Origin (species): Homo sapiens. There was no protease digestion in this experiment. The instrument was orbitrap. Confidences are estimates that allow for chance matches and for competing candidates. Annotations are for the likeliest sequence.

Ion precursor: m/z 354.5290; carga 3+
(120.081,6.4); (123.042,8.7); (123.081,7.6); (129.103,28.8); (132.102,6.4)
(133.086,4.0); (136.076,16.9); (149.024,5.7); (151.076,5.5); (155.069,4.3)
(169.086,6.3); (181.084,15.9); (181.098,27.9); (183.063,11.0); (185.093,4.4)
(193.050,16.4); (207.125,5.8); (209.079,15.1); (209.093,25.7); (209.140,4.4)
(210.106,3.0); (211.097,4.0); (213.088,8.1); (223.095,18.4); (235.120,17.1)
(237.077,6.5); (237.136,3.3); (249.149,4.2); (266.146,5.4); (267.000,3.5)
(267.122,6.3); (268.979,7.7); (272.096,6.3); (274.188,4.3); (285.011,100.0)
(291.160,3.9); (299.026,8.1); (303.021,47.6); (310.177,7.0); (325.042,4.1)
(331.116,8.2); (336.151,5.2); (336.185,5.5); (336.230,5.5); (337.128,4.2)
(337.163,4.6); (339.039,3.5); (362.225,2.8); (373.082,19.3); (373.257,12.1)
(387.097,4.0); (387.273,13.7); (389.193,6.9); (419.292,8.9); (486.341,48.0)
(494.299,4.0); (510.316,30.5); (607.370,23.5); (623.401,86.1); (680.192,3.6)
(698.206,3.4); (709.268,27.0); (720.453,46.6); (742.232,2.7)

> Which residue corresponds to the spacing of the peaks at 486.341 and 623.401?
It works out to 137.060, which fits histidine (H) (residue mass 137.059).

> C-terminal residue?
Leucine or isoleucine (L/I).

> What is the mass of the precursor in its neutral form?
In daltons, 1060.565, from (m/z − 1.00728) × 3.

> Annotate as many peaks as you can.
y(1) 132.102 | y(3) 387.273 | y(4) 486.341 | y(5) 623.401 | y(6) 720.453 | b(2)-H2O 209.093

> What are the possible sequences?
EPDPHVVRI
Chance of being right: 99%
Competing matches: none

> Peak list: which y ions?
y1, y3, y4, y5 and y6.

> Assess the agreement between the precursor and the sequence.
m/z calculated: 354.5295. Resulting error: -1.3 ppm.